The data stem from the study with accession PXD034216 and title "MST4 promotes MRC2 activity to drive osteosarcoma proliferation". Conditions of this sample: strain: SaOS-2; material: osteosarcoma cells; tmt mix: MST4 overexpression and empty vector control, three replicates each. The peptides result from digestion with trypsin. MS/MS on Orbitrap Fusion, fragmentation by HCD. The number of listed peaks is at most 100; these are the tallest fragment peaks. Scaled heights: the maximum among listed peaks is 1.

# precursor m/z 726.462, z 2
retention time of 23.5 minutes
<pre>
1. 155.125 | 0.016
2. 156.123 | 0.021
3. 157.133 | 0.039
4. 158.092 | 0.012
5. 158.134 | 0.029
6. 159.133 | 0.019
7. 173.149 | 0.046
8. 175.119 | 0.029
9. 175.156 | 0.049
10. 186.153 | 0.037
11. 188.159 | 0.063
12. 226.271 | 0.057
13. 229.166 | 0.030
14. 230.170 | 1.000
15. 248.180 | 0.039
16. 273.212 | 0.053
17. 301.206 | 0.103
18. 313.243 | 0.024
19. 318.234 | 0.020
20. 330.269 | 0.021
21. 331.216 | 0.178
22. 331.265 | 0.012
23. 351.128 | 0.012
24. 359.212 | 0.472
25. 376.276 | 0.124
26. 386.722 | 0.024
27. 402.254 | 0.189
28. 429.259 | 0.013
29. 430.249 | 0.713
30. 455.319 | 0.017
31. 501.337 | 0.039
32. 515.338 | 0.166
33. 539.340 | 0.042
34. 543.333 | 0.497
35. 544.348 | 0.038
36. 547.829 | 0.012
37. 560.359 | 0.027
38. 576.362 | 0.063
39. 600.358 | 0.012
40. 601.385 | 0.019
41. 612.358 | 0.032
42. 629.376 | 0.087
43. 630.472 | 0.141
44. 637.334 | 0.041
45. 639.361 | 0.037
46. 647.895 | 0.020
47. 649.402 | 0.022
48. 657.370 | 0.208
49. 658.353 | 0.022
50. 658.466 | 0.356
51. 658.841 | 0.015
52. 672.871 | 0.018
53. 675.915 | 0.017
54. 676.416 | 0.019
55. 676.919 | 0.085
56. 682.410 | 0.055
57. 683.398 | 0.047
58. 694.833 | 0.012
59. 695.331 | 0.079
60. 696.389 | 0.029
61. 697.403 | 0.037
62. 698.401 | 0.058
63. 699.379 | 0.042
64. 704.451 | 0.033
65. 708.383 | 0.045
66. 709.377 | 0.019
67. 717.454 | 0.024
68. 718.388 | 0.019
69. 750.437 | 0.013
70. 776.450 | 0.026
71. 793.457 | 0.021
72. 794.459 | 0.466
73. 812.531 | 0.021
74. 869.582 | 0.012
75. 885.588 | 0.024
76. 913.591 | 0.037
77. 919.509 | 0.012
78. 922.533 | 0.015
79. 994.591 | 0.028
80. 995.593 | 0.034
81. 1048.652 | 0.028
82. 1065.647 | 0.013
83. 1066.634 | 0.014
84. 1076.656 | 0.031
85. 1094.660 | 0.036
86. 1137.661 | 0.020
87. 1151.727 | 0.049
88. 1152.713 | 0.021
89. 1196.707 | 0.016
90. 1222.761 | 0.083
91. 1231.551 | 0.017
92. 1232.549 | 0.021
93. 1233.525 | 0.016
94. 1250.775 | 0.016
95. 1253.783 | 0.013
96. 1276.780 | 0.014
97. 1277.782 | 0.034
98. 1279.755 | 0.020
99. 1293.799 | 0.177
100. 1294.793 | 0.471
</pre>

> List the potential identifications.
[TMT6plex]-AK[TMT6plex]PGTYK[TMT6plex]
How sure: fairly high
Other possibilities: none in contention

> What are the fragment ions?
  376.276 y1
  539.340 y2
  697.403 y4
  794.459 y5
  1151.727 y6
  576.362 y6 2+
  301.206 b1
  658.466 b2
  812.531 b4
  913.591 b5
  1076.656 b6
  776.450 y5-H2O
  273.212 a1
  630.472 a2
  885.588 a5
  1048.652 a6
  717.454 precursor-H2O 2+
  230.170 cleaved tag

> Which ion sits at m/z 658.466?
The annotation at m/z 658.466 is b2, which stands for the first 2 residues (AK), charge 1+.